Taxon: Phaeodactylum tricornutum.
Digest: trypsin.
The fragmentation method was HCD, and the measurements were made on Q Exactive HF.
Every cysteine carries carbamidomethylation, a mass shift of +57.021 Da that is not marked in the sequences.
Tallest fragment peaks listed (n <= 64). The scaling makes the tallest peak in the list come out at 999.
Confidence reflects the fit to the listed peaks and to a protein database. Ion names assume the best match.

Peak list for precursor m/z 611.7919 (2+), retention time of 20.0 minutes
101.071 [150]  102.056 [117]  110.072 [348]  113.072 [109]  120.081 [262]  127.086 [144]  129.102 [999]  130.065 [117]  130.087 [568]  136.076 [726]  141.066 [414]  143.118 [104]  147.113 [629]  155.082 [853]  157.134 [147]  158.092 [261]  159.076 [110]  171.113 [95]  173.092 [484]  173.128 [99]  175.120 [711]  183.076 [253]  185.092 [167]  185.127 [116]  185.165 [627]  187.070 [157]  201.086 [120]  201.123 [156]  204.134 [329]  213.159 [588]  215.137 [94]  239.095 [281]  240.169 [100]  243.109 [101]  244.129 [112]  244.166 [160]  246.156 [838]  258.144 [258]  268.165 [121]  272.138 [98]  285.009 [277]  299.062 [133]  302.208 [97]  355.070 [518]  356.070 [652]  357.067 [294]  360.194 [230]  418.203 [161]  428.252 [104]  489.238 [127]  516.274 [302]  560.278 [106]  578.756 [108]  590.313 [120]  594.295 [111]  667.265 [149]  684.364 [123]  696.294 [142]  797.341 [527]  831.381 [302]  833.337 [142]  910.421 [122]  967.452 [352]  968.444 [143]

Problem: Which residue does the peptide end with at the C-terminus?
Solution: Arginine, R.

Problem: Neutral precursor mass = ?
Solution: In daltons, 1221.569, from (m/z − 1.00728) × 2.

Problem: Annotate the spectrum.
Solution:
136.08	immonium Y
141.07	b2-H2O
158.09	y1-NH3
159.08	b2
175.12	y1
246.16	y2
268.17	internal PGI
418.20	y4
696.29	y6
797.34	y7
910.42	y8
967.45	y9

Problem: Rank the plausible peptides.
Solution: ASPGITYDGDAR
P(correct): 90%
Other contenders: -

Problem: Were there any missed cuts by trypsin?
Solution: No missed cleavages.

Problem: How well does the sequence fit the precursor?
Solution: A theoretical m/z of 611.7886 puts the error at +5.4 ppm.

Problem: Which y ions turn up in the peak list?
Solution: y1, y2, y4, y6, y7, y8 and y9.